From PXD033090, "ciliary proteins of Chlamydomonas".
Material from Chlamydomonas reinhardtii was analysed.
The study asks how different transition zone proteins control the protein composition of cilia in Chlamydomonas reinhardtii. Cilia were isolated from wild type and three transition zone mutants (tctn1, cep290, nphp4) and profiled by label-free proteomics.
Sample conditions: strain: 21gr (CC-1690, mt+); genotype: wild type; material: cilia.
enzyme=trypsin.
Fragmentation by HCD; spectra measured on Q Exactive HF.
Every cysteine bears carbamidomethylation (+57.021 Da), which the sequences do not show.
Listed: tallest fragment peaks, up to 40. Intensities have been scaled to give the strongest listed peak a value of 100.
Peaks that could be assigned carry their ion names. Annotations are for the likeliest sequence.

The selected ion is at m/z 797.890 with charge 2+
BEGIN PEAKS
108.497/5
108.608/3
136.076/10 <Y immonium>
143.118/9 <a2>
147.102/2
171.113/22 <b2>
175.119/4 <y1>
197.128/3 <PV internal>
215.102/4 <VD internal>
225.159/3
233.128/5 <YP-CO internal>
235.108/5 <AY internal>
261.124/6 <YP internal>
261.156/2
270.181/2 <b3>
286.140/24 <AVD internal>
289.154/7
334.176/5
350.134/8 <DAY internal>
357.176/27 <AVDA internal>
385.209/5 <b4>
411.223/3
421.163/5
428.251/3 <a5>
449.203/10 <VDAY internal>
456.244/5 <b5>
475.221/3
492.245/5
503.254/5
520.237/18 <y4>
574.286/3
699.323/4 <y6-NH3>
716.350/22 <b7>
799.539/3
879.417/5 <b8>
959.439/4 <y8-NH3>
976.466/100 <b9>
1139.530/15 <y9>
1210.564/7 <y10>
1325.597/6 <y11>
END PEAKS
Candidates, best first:
  VAVDAYPYPVGQCR, 0.99
Elemental formula: C71H107N19O21S
Calculated monoisotopic mass: 1593.7610 Da
Intensity explained: 86%
Residues whose order the peaks leave open: V1-A2, Y6-P7, G11-C13